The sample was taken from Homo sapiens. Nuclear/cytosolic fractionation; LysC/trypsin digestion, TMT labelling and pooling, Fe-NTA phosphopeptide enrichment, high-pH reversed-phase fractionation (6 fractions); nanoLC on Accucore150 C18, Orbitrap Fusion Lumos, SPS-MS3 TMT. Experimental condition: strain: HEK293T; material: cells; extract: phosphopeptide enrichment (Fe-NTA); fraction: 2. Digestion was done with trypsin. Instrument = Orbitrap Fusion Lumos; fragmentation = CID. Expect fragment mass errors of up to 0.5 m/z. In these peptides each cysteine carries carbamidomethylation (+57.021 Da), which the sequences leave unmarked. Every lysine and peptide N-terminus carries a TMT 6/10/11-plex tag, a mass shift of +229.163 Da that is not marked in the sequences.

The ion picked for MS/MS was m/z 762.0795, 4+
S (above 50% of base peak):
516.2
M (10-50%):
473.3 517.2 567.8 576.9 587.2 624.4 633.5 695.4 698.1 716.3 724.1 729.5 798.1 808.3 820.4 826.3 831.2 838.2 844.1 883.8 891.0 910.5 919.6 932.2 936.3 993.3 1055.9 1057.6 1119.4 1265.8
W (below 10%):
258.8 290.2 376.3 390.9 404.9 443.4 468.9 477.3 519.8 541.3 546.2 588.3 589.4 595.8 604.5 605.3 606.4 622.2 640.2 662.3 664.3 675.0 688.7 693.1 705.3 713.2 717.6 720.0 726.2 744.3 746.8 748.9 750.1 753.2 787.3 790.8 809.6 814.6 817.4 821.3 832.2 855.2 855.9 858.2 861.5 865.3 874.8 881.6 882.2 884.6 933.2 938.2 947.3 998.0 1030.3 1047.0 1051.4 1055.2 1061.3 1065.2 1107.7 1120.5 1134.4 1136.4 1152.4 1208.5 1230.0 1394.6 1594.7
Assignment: GSS[Phospho]PGIQDTLEAEDGAFETDEAPEDR, medium, 75%; or GS[Phospho]SPGIQDTLEAEDGAFETDEAPEDR, very low, 25%
Source protein: WD repeat-containing protein 3 (WDR3, Q9UNX4); Protein positions: 239-264; Precursor neutral mass: 3044.289 Da
Labelled peaks (first sequence): y4 516.2, b6 808.3, b16(2+) 919.6, y5 587.2, b11(2+) 698.1, y16(2+) 891.0, b22(2+) 1265.8, b9(2+) 576.9, b13(2+) 798.1, y4 isotope 517.2, b10(2+) 633.5, b17(2+) 993.3, b15(2+) 883.8, y8 932.2, y7 831.2, y20(2+) 1119.4, y6 716.3, b7 936.3, y15(2+) 826.3, b5 695.4, b16-18(2+) 910.5, y19(2+) 1055.9, b18(2+) 1057.6, b6(2+) 404.9, b7(2+) 468.9, y14(2+) 790.8, y5 isotope 588.3, y17(2+) 947.3, y8 isotope 933.2, y9 1061.3, b3-98 443.4, b21(2+) 1230.0, y7 isotope 832.2, y2 290.2, b13 1594.7, b13-98(2+) 748.9, b8 1051.4, b3 541.3, y13(2+) 726.2, b11 1394.6, b9-18 1134.4, y18(2+) 998.0, b9 1152.4, y10 1208.5